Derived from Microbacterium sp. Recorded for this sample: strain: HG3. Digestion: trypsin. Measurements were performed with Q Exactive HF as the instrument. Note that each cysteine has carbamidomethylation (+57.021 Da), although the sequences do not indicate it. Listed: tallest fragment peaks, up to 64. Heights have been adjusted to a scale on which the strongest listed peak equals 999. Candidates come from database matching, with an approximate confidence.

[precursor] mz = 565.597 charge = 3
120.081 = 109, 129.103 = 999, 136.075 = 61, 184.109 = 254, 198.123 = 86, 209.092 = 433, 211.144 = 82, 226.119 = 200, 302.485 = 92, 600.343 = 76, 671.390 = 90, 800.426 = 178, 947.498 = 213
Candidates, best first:
  KKADLTDDDYAHM(ox)R: 60%
  another sequence or form: 40%
Fragment matches:
129.103 b2++
136.075 immonium Y